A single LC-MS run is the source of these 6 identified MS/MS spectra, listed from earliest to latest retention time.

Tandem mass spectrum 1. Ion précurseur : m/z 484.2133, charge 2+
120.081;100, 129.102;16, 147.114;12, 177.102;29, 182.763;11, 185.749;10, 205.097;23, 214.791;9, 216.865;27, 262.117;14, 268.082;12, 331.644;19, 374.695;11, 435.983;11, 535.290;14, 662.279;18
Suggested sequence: GFTPEEC(+57.02)K (90%)
From protein: 60S ribosomal protein L13 (H312_00485, A0A059F406)
Peak annotations:
147.114  y1
662.279  y5
331.644  y5²⁺
205.097  b2
129.102  y1-H2O
177.102  a2
120.081  Imm-F

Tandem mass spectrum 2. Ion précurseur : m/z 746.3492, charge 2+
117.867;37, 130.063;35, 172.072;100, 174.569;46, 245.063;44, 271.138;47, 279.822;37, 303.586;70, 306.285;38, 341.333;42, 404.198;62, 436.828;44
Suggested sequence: GNVISDMKNEPC(+57.02)K (90%)
From protein: Tr-type G domain-containing protein (H312_02492, A0A059EYL3)
Peak annotations:
404.198  y3
172.072  b2
271.138  b3

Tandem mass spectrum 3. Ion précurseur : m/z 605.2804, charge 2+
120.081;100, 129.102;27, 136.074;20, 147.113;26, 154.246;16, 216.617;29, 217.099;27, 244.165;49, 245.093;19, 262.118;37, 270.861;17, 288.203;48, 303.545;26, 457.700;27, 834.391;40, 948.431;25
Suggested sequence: FNNPDNYTPK (90%)
From protein: Uncharacterized protein (H312_00432, A0A059F4P1)
Peak annotations:
147.113  y1
244.165  y2
834.391  y7
262.118  b2
129.102  y1-H2O
245.093  b2-NH3
120.081  Imm-F
136.074  Imm-Y

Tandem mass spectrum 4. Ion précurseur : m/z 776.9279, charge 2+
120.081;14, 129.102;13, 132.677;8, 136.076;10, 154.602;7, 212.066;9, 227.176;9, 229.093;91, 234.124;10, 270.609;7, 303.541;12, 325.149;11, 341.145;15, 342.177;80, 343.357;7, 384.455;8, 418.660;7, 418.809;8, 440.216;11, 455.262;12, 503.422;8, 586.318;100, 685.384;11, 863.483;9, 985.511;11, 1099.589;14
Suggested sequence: NNLLINWVPENVK (99%)
From protein: Probable isoleucine--tRNA ligase, cytoplasmic (H312_02339, A0A059EZS8)
Peak annotations:
586.318  y5
685.384  y6
985.511  y8
229.093  b2
342.177  b3
455.262  b4
129.102  y1-H2O
212.066  b2-NH3
325.149  b3-NH3
227.176  internal-LL
341.145  internal-PEN
440.216  internal-VPEN

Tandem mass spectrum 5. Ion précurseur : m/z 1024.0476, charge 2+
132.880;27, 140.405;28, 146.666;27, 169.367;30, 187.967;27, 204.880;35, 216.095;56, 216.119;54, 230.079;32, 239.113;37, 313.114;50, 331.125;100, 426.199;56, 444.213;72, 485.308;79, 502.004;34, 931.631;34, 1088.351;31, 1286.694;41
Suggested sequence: DNTLVFAC(+57.02)VIEATKPQIK (90%)
From protein: Ribosomal protein L23/L25 N-terminal domain-containing protein (H312_03239, A0A059EWS7)
Peak annotations:
485.308  y4
1286.694  y11
230.079  b2
331.125  b3
444.213  b4
313.114  b3-H2O
426.199  b4-H2O

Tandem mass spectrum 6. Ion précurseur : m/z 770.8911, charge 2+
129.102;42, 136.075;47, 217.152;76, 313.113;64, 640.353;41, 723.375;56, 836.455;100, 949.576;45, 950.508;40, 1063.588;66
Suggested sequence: DNTFNLLNTLGYR (90%)
From protein: Coatomer WD associated region domain-containing protein (H312_03026, A0A059EY12)
Peak annotations:
723.375  y6
836.455  y7
1063.588  y9
313.113  b3-H2O
136.075  Imm-Y

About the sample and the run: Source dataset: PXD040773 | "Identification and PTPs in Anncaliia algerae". Sampled organism(s): Anncaliia algerae. Spores germinated 2 h at 20 °C; polar tubes sonicated and purified by centrifugation; proteins extracted (total SDS/DTT, SDS, or sequential SDS then DTT), trypsin digested; nano-LC C18, Q Exactive HF-X, data-dependent acquisition, Mascot search. Recorded for this sample: material: purified polar tubes from germinated spores; extract: sequential extract: 2.5% SDS, then 2.5% SDS with 100 mM DTT. Protein digestion was performed with trypsin. Fragmentation used: HCD.